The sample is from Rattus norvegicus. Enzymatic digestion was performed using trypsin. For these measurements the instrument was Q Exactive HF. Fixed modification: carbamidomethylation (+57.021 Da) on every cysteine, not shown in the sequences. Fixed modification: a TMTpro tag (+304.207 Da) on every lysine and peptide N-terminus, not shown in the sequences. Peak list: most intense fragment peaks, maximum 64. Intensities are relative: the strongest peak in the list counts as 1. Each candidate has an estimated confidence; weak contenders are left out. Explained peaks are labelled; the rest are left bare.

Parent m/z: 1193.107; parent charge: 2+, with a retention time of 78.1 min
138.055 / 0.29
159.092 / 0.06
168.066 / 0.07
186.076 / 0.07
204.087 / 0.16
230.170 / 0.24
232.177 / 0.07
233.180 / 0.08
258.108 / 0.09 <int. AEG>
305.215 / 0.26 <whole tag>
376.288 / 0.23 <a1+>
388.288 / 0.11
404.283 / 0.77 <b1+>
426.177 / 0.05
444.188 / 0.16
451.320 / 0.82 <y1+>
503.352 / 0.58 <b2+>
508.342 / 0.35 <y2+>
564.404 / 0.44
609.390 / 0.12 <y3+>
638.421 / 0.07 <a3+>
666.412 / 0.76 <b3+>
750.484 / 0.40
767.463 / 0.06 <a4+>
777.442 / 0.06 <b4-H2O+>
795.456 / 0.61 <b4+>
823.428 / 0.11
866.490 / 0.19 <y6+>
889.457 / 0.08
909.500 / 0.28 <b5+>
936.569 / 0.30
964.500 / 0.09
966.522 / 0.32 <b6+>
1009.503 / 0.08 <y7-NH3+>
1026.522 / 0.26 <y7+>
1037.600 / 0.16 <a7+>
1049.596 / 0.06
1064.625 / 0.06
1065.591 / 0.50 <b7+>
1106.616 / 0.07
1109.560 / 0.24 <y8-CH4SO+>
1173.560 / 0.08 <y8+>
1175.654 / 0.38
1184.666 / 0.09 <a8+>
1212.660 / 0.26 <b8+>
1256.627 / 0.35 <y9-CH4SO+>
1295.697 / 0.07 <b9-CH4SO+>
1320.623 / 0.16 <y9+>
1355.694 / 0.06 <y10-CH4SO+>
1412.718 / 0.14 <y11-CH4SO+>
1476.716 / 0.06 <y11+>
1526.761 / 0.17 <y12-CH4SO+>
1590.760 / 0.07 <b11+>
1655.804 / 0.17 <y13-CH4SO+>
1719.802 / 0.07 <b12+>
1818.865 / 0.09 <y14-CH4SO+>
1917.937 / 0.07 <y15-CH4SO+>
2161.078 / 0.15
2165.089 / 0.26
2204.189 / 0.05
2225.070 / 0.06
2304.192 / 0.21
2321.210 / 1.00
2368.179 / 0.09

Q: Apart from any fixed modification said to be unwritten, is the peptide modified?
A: Yes. Modification list: oxidation on M9.

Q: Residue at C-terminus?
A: K = lysine.

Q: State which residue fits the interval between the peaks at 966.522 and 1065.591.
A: Gap: 99.069 | Match: valine (V) | Residue mass: 99.068

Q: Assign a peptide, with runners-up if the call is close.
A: {"VVYENGVFM[Oxidation]CAEGTGK": "confident"}

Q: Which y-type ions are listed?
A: y1, y2, y3, y6, y7, y8, y9 and y11.

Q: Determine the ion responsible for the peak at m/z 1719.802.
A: The signal at m/z 1719.802 is annotated b12+: the first 12 residues (VVYENGVFMCAE), charge 1+.

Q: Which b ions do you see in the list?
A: b1, b2, b3, b4, b5, b6, b7, b8, b11 and b12.